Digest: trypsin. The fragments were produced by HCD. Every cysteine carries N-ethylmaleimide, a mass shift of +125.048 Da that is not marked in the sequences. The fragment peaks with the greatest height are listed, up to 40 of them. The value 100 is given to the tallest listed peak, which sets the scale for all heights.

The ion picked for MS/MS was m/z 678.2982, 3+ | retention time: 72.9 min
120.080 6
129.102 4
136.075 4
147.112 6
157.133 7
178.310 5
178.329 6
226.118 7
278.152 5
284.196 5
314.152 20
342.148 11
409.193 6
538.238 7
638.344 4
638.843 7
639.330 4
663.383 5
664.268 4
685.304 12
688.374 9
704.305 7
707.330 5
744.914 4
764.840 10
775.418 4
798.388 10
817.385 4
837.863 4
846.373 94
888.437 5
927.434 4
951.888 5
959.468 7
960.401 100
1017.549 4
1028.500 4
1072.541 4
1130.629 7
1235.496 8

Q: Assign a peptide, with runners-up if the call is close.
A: ICYDRNDTELFEMMK
Confidence: firm, 99%

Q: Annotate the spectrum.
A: 120.080 (imm. F), 129.102 (y1-H2O), 136.075 (imm. Y), 147.112 (y1), 278.152 (y2), 314.152 (a2), 342.148 (b2), 409.193 (y3), 538.238 (y4), 685.304 (y5), 707.330 (y11^2), 764.840 (y12^2), 798.388 (y6), 837.863 (y13-NH3^2), 846.373 (y13^2), 927.434 (y7), 951.888 (y14-NH3^2), 960.401 (y14^2), 1235.496 (b9)

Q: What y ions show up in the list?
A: y1, y2, y3, y4, y5, y6, y7, y11, y12, y13 and y14.

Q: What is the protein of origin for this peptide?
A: DNA-directed RNA polymerase subunit beta (RHTO0S_08e08746g, A0A061BAM6, Rhodotorula toruloides), residues 326 to 340; number of other genes with the same peptide: 2.

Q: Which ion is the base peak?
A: m/z 960.401 is identified as y14^2, representing the last 14 residues (CYDRNDTELFEMMK), charge 2+.